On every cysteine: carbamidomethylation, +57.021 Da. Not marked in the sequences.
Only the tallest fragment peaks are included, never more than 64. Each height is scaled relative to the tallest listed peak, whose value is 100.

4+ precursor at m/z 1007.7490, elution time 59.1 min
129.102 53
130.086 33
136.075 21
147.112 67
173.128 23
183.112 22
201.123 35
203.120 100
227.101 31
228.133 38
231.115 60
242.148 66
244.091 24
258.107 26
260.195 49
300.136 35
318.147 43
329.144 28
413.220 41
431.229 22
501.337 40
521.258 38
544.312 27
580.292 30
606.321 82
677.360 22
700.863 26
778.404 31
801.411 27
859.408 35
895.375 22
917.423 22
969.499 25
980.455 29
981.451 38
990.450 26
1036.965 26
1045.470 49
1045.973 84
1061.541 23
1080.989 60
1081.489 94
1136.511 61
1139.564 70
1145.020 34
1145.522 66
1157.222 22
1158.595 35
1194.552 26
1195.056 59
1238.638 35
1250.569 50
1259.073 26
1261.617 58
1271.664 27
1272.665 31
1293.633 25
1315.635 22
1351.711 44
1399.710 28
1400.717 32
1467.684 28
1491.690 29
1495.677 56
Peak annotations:
  147.112 y1 +K
  260.195 y2 +I
  501.337 y4 +QL
  1061.541 y8
  1261.617 y10 +AE
  859.408 y14(2+)
  1045.470 y17(2+) +EQD
  1080.989 y18(2+) +A
  1145.020 y19(2+) +Q
  1194.552 y20(2+) +V
  231.115 b2 +MV
  318.147 b3 +S
  431.229 b4 +L
  544.312 b5 +L
  801.411 b7 +QE
  1271.664 b11
  1399.710 b12 +Q
  129.102 y1-H2O
  130.086 y1-NH3
  1036.965 y17-NH3(2+)
  1136.511 y19-NH3(2+)
  300.136 b3-H2O
  413.220 b4-H2O
  203.120 a2
  329.144 internal-QAE
  1045.973 y17(2+) 13C
  1081.489 y18(2+) 13C
  1145.522 y19(2+) 13C
  1195.056 y20(2+) 13C
  1272.665 b11 13C
  1400.717 b12 13C
Top hit: MVSLLQEKNDLQLQVQAEQDNLNDAEERCDQLIK
Confidence in the match: 0.99
Alternatives: none close
Chemical formula: C167H279N49O62S2
Precursor error: +1.1 ppm
Source protein: Myosin-6 (MYH6, P13533)
Location: 879-912
Taxon: Homo sapiens
Stretches of unproven order: M1-V2, Q6-E7, K8-L11, L13-Q14, E18-D20, N21-D24, A25-E26, E27-D30, Q31-L32

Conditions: Sample species: Homo sapiens. Recorded for this sample: clinical group: histologically normal; time: fetal; material: heart; extract: basic reversed-phase peptide fractionation; method: basic reversed-phase fractionation, LTQ Orbitrap Elite; fraction: 05. Peptides were generated by digestion with trypsin. Fragmentation type: HCD.